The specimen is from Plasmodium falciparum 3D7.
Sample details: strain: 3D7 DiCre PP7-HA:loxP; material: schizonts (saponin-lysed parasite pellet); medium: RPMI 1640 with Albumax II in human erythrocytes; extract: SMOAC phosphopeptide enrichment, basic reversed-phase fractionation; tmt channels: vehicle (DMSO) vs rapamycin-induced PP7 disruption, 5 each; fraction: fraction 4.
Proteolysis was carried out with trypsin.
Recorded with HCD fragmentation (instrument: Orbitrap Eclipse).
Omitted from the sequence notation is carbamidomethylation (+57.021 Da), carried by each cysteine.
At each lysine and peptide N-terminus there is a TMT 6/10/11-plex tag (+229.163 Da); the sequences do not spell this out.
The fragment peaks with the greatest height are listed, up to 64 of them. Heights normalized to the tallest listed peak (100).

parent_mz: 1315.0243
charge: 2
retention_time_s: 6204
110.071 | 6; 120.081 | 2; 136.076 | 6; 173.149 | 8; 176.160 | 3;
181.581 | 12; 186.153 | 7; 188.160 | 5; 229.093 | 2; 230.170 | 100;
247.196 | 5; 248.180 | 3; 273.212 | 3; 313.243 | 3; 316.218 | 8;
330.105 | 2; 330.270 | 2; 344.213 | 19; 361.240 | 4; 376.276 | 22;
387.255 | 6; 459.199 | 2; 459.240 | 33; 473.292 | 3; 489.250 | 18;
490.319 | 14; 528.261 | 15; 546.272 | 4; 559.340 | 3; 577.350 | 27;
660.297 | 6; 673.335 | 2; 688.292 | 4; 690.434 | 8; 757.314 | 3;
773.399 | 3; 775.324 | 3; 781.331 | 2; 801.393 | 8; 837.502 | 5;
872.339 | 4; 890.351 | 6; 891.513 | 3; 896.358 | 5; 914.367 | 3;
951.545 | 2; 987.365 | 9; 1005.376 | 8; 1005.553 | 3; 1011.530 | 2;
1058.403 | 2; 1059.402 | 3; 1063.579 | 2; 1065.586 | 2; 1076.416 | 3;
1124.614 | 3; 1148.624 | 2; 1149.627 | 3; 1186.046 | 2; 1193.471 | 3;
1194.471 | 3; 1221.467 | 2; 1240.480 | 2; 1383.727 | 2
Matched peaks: y1 +K 376.276, y2 +N 490.319, y3 +S 577.350, y4 +I 690.434, y5 +F 837.502, y6 +N 951.545, y7 +N 1065.586, b1 +N 344.213, b2 +D 459.240, b3 +S 546.272, y2-NH3 473.292, y3-H2O 559.340, y8-CH4SO 1148.624, b3-H2O 528.261, b4-H2O 688.292, b5-H3PO4 775.324, b6-H3PO4 890.351, b7-H3PO4 1005.376, b8-H3PO4 1076.416, a1 316.218, int(NN) 229.093, immonium F 120.081, immonium Y 136.076, cleaved tag 230.170, y8-CH4SO+i 1149.627
Top hit: NDSCS(ph)DDAY(ph)M(ox)NNFISNK (60%); or NDS(ph)CSDDAY(ph)M(ox)NNFISNK (35%)
Protein match: Leucine-rich repeat protein (PF3D7_0612200, C6KSW6) | Location: 246-262 | Precursor neutral mass: 2628.034 Da